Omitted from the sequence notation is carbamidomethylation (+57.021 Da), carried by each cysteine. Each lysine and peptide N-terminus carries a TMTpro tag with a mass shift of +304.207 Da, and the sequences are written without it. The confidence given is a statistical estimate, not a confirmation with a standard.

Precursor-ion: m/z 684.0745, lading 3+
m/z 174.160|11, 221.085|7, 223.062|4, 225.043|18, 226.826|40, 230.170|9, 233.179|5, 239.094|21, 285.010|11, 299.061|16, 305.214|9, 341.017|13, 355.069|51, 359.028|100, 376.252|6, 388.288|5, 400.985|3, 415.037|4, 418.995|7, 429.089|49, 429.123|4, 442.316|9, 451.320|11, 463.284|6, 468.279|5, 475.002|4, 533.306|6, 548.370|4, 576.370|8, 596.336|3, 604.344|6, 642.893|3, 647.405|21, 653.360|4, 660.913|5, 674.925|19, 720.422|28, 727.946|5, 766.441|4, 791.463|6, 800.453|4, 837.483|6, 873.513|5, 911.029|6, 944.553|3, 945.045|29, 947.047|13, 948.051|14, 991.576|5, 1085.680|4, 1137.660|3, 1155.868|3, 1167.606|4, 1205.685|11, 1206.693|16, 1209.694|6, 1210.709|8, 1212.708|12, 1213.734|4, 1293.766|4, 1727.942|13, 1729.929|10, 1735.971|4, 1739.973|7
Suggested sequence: YQGLAQSDKK (prob. 0.90)
Monoisotopic mass: 2049.2040 Da | Precursor error: -1.1 ppm | Cleavages seen: 8 of 9 | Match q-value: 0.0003 | Residues whose order the peaks leave open: S7-D8
Fragment annotation:
y1+	451.320
y2++	442.316
y4+	1085.680
y5+	1213.734
y6++	642.893
y8++	727.946
b1+	468.279
b2+	596.336
b3+	653.360
b4+	766.441
b5+	837.483
b8+	1167.606
b9++	800.453
tag ion	305.214

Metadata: Protease used: trypsin. Spectra from Orbitrap Fusion Lumos.